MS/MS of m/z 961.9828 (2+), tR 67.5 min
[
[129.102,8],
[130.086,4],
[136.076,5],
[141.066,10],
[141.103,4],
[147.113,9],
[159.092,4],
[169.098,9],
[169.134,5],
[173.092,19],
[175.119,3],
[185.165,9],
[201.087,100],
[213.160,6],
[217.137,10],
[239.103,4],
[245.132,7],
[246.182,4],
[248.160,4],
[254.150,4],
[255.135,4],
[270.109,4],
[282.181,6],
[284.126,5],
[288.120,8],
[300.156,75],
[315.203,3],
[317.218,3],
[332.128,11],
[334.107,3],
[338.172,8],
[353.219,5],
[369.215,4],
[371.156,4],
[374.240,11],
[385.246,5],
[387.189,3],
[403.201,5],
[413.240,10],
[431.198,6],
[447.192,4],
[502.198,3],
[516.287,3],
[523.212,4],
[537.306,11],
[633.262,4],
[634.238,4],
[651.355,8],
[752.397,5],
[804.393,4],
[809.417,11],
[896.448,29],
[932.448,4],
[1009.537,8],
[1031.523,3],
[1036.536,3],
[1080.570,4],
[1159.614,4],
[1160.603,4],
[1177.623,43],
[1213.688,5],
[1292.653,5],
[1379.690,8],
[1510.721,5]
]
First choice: GE[+14.0157]VIMSDPAISGTNYGAVK (high)
Modifications: methylation on E2
Molecular formula: C83H135N21O29S
Precursor mass error: +2.9 ppm
Backbone bonds with an ion: 16 of 18
From protein: ABC transporter, periplasmic substrate-binding protein (TDE_0386, Q73QQ7)
Protein positions: 161-179
Stretches of unproven order: G1-E2, T13-N14
Annotated peaks: 129.102 [y1-H2O] | 130.086 [y1-NH3] | 136.076 [imm. Y] | 141.103 [internal-PA-CO] | 147.113 [y1] | 169.098 [internal-PA] | 173.092 [a2] | 185.165 [internal-VI-CO] | 201.087 [b2] | 213.160 [internal-VI] | 217.137 [internal-IM-CO] | 245.132 [internal-IM] | 246.182 [y2] | 282.181 [internal-PAI] | 284.126 [internal-DPA] | 300.156 [b3] | 317.218 [y3] | 334.107 [internal-MSD] | 369.215 [internal-PAIS] | 371.156 [internal-SDPA] | 374.240 [y4] | 385.246 [a4] | 413.240 [b4] | 447.192 [internal-IMSD] | 537.306 [y5] | 752.397 [y7] | 809.417 [y8] | 896.448 [y9] | 1009.537 [y10] | 1080.570 [y11] | 1159.614 [y12-H2O] | 1160.603 [y12-NH3] | 1177.623 [y12] | 1292.653 [y13] | 1379.690 [y14] | 1510.721 [y15]

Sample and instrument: Biological source: Treponema denticola ATCC 35405. SDS-PAGE for 6 min, in-gel trypsin digestion, Orbitrap (Q Exactive) LC-MS/MS, label-free quantification with MaxQuant. Sample details: strain: ATCC 35405. The peptides result from digestion with trypsin. The spectra come from Q Exactive, and fragmentation was by HCD.